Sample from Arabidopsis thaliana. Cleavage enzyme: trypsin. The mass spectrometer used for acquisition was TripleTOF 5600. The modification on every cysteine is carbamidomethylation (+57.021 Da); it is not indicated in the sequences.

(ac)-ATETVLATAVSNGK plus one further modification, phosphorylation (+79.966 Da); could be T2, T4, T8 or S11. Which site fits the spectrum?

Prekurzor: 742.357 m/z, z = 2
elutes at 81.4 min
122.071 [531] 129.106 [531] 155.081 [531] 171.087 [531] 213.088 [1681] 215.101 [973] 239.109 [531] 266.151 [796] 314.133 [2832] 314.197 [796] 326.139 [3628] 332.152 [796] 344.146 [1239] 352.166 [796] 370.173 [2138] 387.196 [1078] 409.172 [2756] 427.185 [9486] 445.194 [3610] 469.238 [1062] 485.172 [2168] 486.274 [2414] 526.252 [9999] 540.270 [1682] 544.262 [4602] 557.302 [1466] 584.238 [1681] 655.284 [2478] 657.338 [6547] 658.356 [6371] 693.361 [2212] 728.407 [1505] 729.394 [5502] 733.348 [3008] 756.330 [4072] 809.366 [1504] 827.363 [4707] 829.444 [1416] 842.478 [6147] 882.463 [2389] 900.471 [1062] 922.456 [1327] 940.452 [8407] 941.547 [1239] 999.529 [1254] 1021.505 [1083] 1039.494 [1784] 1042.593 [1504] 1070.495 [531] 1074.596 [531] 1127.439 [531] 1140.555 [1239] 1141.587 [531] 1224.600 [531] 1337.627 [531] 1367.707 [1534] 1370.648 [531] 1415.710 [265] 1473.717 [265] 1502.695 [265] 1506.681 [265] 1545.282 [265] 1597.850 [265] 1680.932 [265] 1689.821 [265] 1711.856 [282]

The modification is on S11: (ac)-ATETVLATAVS(ph)NGK. When tested against y4 at 485.172, y5 at 584.238 and y6 at 655.284, the placement at S11 holds and the placement at T8 does not. b6 at 657.338, y8 at 827.363 and y9 at 940.452 can be matched with the modification on S11, but not with it on T4. The observation of b6 at 657.338, y8 at 827.363 and y9 at 940.452 is consistent with S11 and inconsistent with T2.

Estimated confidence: 99%
Fragment annotation:
526.252	b5-H2O
427.185	b4-H2O
940.452	y9
657.338	b6
658.356	y7-H3PO4
842.478	y9-H3PO4
729.394	y8-H3PO4
827.363	y8
544.262	b5
756.330	y7
326.139	b3-H2O
445.194	b4
733.348	precursor-H2O^2+
655.284	y6
486.274	y5-H3PO4
882.463	b9-H2O
693.361	precursor-H3PO4^2+
485.172	y4
584.238	y5
809.366	y8-H2O
1042.593	y11-H3PO4
557.302	y6-H3PO4
829.444	b8
922.456	y9-H2O
999.529	b10
344.146	b3
941.547	y10-H3PO4
1140.555	y11
1021.505	y10-H2O
387.196	y4-H3PO4
900.471	b9
215.101	b2
1370.648	y13